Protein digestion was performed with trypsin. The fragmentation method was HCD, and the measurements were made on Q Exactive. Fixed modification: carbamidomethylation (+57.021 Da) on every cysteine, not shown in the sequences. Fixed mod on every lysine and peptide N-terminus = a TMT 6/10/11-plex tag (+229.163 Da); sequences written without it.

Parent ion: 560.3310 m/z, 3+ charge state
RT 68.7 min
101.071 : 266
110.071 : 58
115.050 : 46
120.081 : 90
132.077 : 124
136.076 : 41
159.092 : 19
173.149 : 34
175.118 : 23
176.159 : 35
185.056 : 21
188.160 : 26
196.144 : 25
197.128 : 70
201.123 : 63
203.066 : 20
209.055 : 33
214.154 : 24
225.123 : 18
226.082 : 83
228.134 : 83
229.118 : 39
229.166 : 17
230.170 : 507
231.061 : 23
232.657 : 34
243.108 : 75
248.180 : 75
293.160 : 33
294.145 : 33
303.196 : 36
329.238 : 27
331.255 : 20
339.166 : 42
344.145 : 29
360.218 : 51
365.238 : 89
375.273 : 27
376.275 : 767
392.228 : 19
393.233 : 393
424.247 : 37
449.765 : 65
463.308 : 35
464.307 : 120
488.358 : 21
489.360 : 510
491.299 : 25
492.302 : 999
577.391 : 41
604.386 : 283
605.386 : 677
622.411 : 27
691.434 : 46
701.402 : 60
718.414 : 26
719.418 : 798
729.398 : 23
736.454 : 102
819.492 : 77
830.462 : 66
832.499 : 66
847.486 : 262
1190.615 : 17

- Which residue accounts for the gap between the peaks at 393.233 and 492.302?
  Gap 99.069: valine (V), residue mass 99.068.

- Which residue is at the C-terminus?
  Lysine (K)

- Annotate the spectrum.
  [(376.275, "y1"), (489.360, "y2"), (604.386, "y3"), (832.499, "y5"), (393.233, "b1"), (492.302, "b2"), (605.386, "b3"), (847.486, "b5"), (1190.615, "b8"), (701.402, "y4-H2O"), (830.462, "b5-NH3"), (365.238, "a1"), (464.307, "a2"), (577.391, "a3"), (819.492, "a5"), (201.123, "internal ID-CO"), (203.066, "internal DD-CO"), (228.134, "internal LN"), (229.118, "internal ID"), (231.061, "internal DD"), (243.108, "internal NQ"), (344.145, "internal IDD"), (101.071, "imm. Q"), (136.076, "imm. Y"), (230.170, "intact tag")]

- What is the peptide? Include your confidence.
  1) YVLNQIDDIK, 99%

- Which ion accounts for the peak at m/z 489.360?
  The peak at m/z 489.360 is y2: the last 2 residues (IK), charge 1+.

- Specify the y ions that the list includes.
  y1, y2, y3 and y5.

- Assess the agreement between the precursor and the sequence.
  theoretical_mz=560.3308; error=+0.3 ppm.

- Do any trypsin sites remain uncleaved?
  No missed cleavages.